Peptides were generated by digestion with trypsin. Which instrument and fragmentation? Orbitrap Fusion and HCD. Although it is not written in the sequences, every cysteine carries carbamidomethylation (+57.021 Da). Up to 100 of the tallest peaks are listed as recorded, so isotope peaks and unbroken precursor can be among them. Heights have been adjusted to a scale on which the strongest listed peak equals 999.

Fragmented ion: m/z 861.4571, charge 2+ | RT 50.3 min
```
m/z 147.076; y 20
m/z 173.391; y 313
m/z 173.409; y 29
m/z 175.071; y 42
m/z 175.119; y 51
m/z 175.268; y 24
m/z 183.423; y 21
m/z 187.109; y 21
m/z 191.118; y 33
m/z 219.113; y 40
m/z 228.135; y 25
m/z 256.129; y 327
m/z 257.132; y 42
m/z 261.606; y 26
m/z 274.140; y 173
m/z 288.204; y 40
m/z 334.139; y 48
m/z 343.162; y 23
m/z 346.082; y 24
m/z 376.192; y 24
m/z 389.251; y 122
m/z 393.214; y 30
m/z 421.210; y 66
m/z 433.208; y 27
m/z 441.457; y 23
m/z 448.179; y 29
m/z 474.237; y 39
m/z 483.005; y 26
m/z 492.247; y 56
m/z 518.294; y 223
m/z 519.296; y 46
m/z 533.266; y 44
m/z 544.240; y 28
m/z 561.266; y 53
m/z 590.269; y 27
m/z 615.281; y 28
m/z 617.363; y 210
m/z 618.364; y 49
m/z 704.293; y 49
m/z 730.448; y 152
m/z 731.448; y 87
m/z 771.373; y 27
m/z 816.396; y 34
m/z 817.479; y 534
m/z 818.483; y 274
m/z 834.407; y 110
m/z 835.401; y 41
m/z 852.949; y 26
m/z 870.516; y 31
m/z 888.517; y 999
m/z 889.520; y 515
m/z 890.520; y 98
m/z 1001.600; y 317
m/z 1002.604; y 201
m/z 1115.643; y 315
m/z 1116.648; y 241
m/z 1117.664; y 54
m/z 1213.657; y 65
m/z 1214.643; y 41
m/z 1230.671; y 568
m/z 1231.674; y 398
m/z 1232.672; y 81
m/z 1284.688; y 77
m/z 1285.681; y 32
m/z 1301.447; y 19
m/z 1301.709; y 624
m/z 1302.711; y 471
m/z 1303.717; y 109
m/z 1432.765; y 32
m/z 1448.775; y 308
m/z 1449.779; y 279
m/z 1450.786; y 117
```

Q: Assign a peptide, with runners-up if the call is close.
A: SSVFADNLASLVETLR [0.99]

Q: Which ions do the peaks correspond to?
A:
mz,ion
175.119,y1 +R
288.204,y2 +L
389.251,y3 +T
518.294,y4 +E
617.363,y5 +V
730.448,y6 +L
817.479,y7 +S
888.517,y8 +A
1001.600,y9 +L
1115.643,y10 +N
1230.671,y11 +D
1301.709,y12 +A
1448.775,y13 +F
175.071,b2 +SS
274.140,b3 +V
421.210,b4 +F
492.247,b5 +A
834.407,b8 +DNL
1284.688,y12-17
256.129,b3-18
474.237,b5-18
704.293,b7-17
816.396,b8-18
147.076,a2
393.214,a4
852.949,precursor-17(2+)
187.109,int(SV)
191.118,int(FA-28)
219.113,int(FA)
228.135,int(NL)
334.139,int(FAD)
343.162,int(DNL)
433.208,int(VFAD)
257.132,b3-18 13C
519.296,y4 13C
618.364,y5 13C
731.448,y6 13C
818.483,y7 13C
889.520,y8 13C
890.520,y8 13C2
1002.604,y9 13C
1116.648,y10 13C
1231.674,y11 13C
1232.672,y11 13C2
1285.681,y12-17 13C
1302.711,y12 13C
1303.717,y12 13C2
1449.779,y13 13C
1450.786,y13 13C2

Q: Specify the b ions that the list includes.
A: b2, b3, b4, b5 and b8.

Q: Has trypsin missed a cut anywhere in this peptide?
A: Zero.

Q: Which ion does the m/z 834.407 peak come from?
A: m/z 834.407 is b8: the first 8 residues (SSVFADNL), charge 1+.

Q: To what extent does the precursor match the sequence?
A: The calculated m/z is 861.4571, so the error is 0.0 ppm.